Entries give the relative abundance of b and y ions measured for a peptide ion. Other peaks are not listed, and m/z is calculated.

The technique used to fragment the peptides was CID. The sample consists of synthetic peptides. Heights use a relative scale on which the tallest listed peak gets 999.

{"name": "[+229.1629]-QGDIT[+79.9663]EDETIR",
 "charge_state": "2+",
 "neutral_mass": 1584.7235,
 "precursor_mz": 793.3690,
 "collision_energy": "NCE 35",
 "peakList": [[762.363,999,"y6"],[472.192,20,"y7^2"],[518.293,20,"y4"],[530.277,20,"b3"]]}

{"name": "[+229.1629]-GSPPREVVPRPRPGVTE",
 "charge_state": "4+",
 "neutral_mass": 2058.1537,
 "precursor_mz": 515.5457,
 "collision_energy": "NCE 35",
 "peakList": [[435.593,999,"b10^3"],[467.944,581,"b11^3"],[504.783,511,"y9^2"],[668.373,511,"y12^2"],[603.851,488,"y11^2"],[755.405,465,"y7"],[374.224,349,"b2"],[526.309,349,"b8^2"],[476.774,232,"b7^2"],[502.251,232,"y5"],[362.719,163,"b5^2"],[427.240,163,"b6^2"],[249.108,116,"y2"],[562.653,116,"y15^3"],[571.335,116,"b14^3"],[591.664,93,"y16^3"],[638.041,93,"b16^3"],[497.951,70,"y13^3"],[554.317,70,"y10^2"],[287.192,46,"b1"],[568.329,46,"b4"],[652.885,46,"b10^2"],[348.177,23,"y3"],[445.917,23,"y12^3"],[456.257,23,"y8^2"],[519.977,23,"b12^3"],[530.302,23,"y14^3"],[552.328,23,"b13^3"],[658.352,23,"y6"]]}

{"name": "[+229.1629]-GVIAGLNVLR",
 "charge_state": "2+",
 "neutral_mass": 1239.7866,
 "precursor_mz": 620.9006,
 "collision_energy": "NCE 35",
 "peakList": [[855.541,999,"y8"],[854.530,749,"b7"],[953.598,649,"b8"],[742.457,589,"y7"],[386.260,519,"b2"],[1066.682,500,"b9"],[499.344,490,"b3"],[627.403,450,"b5"],[570.381,410,"b4"],[671.420,370,"y6"],[740.487,370,"b6"],[954.609,340,"y9"],[477.808,260,"y9^2"],[287.192,250,"b1"],[387.271,80,"y3"],[501.314,70,"y4"],[175.119,50,"y1"],[288.203,50,"y2"],[614.398,50,"y5"],[371.732,10,"y7^2"]]}

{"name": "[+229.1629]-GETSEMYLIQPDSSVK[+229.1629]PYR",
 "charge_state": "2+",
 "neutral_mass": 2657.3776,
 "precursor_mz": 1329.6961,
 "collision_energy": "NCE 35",
 "peakList": [[1065.625,999,"y7"],[1277.705,789,"y9"],[1140.544,669,"b8"],[1253.629,619,"b9"],[1027.460,509,"b7"],[1381.687,450,"b10"],[1405.764,300,"y10"],[1593.767,270,"b12"],[864.397,240,"b6"],[733.357,230,"b5"],[1518.848,230,"y11"],[1631.932,180,"y12"],[1028.043,160,"y15^2"],[1112.582,110,"b16^2"],[1794.995,110,"y13"],[792.493,70,"y4"],[1180.652,70,"y8"],[1926.036,70,"y14"],[604.314,50,"b4"],[1242.640,50,"b18^2"],[435.235,40,"y3"],[978.593,40,"y6"],[1122.083,40,"y17^2"],[416.234,30,"b2"],[517.282,30,"b3"],[891.561,30,"y5"],[963.521,10,"y14^2"],[1186.604,10,"y18^2"],[1767.831,10,"b14"],[1866.899,10,"b15"]]}

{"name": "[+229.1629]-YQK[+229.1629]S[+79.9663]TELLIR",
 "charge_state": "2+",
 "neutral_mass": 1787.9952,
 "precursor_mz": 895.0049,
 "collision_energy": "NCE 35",
 "peakList": [[878.550,999,"b3"],[514.371,290,"y4"],[744.461,230,"y6"],[643.414,220,"y5"],[807.949,170,"b9^2"],[1275.639,110,"b6"],[1614.891,110,"b9"],[521.292,100,"b2"],[1388.723,100,"b7"],[401.287,90,"y3"],[751.407,80,"b8^2"],[1501.807,70,"b8"],[638.323,40,"b6^2"],[911.460,40,"y7"],[393.234,30,"b1"],[573.802,30,"b5^2"],[694.865,30,"b7^2"],[288.203,20,"y2"],[456.234,20,"y7^2"],[1268.718,20,"y8"]]}

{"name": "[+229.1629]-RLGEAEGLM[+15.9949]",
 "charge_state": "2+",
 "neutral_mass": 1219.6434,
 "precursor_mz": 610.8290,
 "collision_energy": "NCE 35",
 "peakList": [[528.306,999,"b8^2"],[443.253,909,"b6^2"],[471.764,270,"b7^2"],[1055.605,200,"b8"],[685.419,140,"b4"],[885.499,120,"b6"],[343.213,110,"b4^2"],[536.238,100,"y5"],[386.271,70,"b1"],[942.521,70,"b7"],[378.732,60,"b5^2"],[756.457,60,"b5"],[336.159,40,"y3"],[556.377,40,"b3"],[279.137,30,"y2"],[465.201,30,"y4"],[499.355,30,"b2"],[835.387,30,"y8"]]}

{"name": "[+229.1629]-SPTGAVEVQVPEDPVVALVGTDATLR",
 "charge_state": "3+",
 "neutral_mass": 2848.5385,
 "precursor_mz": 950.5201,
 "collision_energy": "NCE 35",
 "peakList": [[1197.668,999,"b10"],[826.946,629,"y16^2"],[733.384,490,"y7"],[1652.885,290,"y16"],[871.472,230,"b7"],[676.362,160,"y6"],[1098.599,160,"b9"],[832.452,140,"y8"],[643.361,130,"b5"],[742.430,130,"b6"],[876.481,120,"y17^2"],[970.541,120,"b8"],[1016.573,120,"y10"],[575.315,100,"y5"],[460.288,60,"y4"],[1311.763,60,"y13"],[1538.790,50,"b13"],[1635.843,50,"b14"],[990.044,40,"y19^2"],[1115.642,40,"y11"],[389.251,30,"y3"],[473.272,30,"y9^2"],[1214.710,30,"y12"],[338.685,20,"y6^2"],[515.303,20,"b3"],[558.325,20,"y11^2"],[572.324,20,"b4"],[656.385,20,"y13^2"],[713.899,20,"y14^2"],[940.510,20,"y18^2"],[945.536,20,"y9"],[1054.565,20,"y20^2"],[1294.720,20,"b11"],[1423.763,20,"b12"],[1426.790,20,"y14"],[367.196,10,"y7^2"],[778.420,10,"y15^2"],[1218.653,10,"y24^2"]]}

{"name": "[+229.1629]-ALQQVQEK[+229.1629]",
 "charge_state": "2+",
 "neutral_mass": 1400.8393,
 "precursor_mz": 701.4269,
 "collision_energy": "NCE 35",
 "peakList": [[670.409,999,"b4"],[633.377,191,"y3"],[376.276,170,"y1"],[301.207,106,"b1"],[769.477,106,"b5"],[897.536,106,"b6"],[1026.578,106,"b7"],[505.318,85,"y2"],[542.350,85,"b3"],[732.445,85,"y4"],[988.562,85,"y6"],[1101.646,85,"y7"],[414.291,64,"b2"],[860.504,64,"y5"],[430.756,42,"y5^2"],[494.785,21,"y6^2"],[551.327,21,"y7^2"]]}

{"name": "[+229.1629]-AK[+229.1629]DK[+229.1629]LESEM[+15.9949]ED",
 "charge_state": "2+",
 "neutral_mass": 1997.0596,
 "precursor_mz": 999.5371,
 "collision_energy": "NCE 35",
 "peakList": [[773.492,999,"b3"],[686.942,739,"b6^2"],[794.979,639,"b8^2"],[933.018,480,"b10^2"],[1225.582,360,"y8"],[868.324,150,"y7"],[622.421,140,"b5^2"],[730.458,130,"b7^2"],[658.465,60,"b2"],[849.437,50,"y10^2"],[1130.750,40,"b4"],[1243.834,30,"b5"],[1340.609,30,"y9"],[1372.877,30,"b6"],[1588.951,20,"b8"],[1697.867,20,"y10"],[626.197,10,"y5"],[755.240,10,"y6"]]}

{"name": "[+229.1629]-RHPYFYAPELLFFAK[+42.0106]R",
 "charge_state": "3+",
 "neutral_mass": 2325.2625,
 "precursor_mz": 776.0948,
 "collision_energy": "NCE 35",
 "peakList": [[582.811,999,"b7^2"],[808.943,959,"b11^2"],[547.293,799,"b6^2"],[710.398,749,"y5"],[533.308,659,"y8^2"],[752.401,649,"b10^2"],[1162.662,649,"y9"],[695.859,639,"b9^2"],[936.567,539,"y7"],[882.477,500,"b12^2"],[1164.615,490,"b7"],[563.330,420,"y4"],[1076.583,310,"b15^2"],[823.482,300,"y6"],[581.835,280,"y9^2"],[631.338,190,"b8^2"],[698.885,180,"y11^2"],[1233.699,180,"y10"],[386.271,130,"b1"],[416.262,130,"y3"],[1396.762,130,"y11"],[465.761,120,"b5^2"],[523.330,120,"b2"],[902.477,110,"y14^2"],[345.224,100,"y2"],[1065.609,100,"y8"],[617.353,90,"y10^2"],[956.011,90,"b13^2"],[1093.578,60,"b6"],[1803.947,50,"y14"],[262.169,40,"b2^2"],[392.227,40,"b4^2"],[1543.831,40,"y12"],[930.515,30,"b5"],[355.703,20,"y5^2"],[282.169,10,"y4^2"],[468.787,10,"y7^2"]]}

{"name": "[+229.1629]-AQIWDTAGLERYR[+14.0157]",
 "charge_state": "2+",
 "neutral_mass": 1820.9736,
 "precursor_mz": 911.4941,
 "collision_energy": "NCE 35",
 "peakList": [[843.456,999,"b5"],[979.532,639,"y8"],[878.484,120,"y7"],[817.430,90,"b12^2"],[1314.689,90,"b10"],[301.207,80,"b1"],[542.350,80,"b3"],[429.266,70,"b2"],[508.299,70,"y3"],[728.429,70,"b4"],[490.270,40,"y8^2"],[807.447,40,"y6"],[944.504,40,"b6"],[1633.854,40,"b12"],[735.899,30,"b11^2"],[761.394,30,"y12^2"],[1015.541,30,"b7"],[1185.646,30,"b9"],[637.342,20,"y4"],[750.426,20,"y5"],[1072.562,20,"b8"],[1094.559,20,"y9"],[1280.638,20,"y10"],[1470.790,20,"b11"],[697.365,10,"y11^2"],[1393.722,10,"y11"]]}